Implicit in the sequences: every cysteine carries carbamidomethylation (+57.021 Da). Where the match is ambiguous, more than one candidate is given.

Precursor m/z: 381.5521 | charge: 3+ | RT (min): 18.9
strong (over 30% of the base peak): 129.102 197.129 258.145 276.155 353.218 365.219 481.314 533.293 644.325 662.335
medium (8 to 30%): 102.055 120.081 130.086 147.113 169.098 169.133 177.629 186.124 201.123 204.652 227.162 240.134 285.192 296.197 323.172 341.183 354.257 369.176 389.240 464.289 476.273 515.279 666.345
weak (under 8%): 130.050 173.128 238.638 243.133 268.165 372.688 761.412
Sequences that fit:
* GKPVVEGSLEK, very strong, 99%
Mods: none | Calculated mass: 1141.6343 Da | Precursor mass error: +0.2 ppm | Matched intensity: 79% | Precursor neutral mass: 1141.634 Da | Stretches of unproven order: G1-K2, P3-V4
Assignments:
102.06 Imm-E
129.10 y1-H2O
130.09 y1-NH3
147.11 y1
169.10 b2-NH3
169.13 int(PV-CO)
173.13 int(SL-CO)
186.12 b2
197.13 int(PV)
201.12 int(SL)
238.64 y4²⁺
243.13 int(LE)
258.15 y2-H2O
276.16 y2
296.20 int(PVV)
365.22 b4-NH3
372.69 y7-NH3²⁺
389.24 y3
464.29 b5-NH3
476.27 y4
481.31 b5
515.28 y5-H2O
533.29 y5
644.33 y6-H2O
662.34 y6
761.41 y7

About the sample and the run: Conditions of this sample: run type: standard. Fragmentation | HCD. No biological sample was used; the peptides were synthesised.